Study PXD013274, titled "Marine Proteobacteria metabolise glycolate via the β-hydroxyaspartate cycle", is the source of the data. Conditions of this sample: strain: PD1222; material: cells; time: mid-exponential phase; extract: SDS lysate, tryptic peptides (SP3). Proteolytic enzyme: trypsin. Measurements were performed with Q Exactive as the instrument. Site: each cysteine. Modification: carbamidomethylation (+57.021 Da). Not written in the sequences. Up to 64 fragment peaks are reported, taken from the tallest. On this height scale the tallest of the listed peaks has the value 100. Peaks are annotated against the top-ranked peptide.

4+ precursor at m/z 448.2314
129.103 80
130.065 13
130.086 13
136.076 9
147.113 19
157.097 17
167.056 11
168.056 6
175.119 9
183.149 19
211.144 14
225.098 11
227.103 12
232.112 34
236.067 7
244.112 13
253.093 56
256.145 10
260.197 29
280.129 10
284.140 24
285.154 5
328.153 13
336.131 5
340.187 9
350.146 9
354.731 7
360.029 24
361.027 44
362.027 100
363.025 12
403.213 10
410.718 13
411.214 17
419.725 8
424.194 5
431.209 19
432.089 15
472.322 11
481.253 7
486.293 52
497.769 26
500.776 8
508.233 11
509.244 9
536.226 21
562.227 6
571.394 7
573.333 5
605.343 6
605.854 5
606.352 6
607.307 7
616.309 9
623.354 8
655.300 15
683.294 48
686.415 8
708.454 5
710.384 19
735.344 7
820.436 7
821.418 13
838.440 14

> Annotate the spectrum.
{"y1-H2O+": 129.103, "y1-NH3+": 130.086, "y1+": 147.113, "a2+": 225.098, "b2+": 253.093, "y2+": 260.197, "internal GVQ": 285.154, "internal PEL": 340.187, "b3+": 350.146, "y7-H2O++": 410.718, "y7-NH3++": 411.214, "y7++": 419.725, "internal PWF": 431.209, "y4+": 486.293, "y9++": 497.769, "a4+": 508.233, "b4+": 536.226, "y5-H2O+": 605.343, "y5+": 623.354, "a5+": 655.300, "b5+": 683.294, "y6+": 710.384, "y7-H2O+": 820.436, "y7-NH3+": 821.418, "y7+": 838.440}

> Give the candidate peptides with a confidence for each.
DHPWFIGVQSHPELK (confident)

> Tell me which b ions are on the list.
b2, b3, b4 and b5.

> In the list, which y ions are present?
y1, y2, y4, y5, y6, y7 and y9.